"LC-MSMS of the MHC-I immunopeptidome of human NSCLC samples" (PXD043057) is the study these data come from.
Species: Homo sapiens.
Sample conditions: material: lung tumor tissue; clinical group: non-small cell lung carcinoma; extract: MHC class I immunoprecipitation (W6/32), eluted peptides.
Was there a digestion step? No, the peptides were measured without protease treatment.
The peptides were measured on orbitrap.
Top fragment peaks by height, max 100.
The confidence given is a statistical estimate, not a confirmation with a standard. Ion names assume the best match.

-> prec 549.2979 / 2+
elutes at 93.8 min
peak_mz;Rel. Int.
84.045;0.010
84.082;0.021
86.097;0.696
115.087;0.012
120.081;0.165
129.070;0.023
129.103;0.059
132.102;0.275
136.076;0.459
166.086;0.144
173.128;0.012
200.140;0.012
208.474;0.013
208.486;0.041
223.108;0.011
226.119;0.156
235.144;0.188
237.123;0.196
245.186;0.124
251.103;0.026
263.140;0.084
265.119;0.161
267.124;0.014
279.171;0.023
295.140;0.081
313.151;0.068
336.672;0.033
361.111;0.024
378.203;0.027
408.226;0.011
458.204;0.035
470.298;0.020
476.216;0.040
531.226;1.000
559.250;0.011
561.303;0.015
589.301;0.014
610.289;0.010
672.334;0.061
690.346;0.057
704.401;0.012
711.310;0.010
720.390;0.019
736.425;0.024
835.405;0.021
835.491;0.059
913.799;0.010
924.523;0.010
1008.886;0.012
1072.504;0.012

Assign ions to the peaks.
immonium Q-NH3 (84.045); immonium L/I (86.097); y1 (132.102); immonium Y (136.076); int SY-CO (223.108); int PQ (226.119); a2 (237.123); y2 (245.186); int SY (251.103); b2 (265.119); int PQS-H2O (295.140); int PQS (313.151); b3 (378.203); int PQSY (476.216); int PQSYL (589.301); b6-H2O (672.334); b6 (690.346); y6 (720.390); b7-H2O (835.405)

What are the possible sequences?
TYLPQSYLI
ID confidence: 0.99

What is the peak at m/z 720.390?
m/z 720.390 is y6: the last 6 residues (PQSYLI), charge 1+.

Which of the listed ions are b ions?
b2, b3 and b6.

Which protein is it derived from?
Integral membrane protein 2B (ITM2B, Q9Y287), residues 191 to 199.

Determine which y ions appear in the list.
y1, y2 and y6.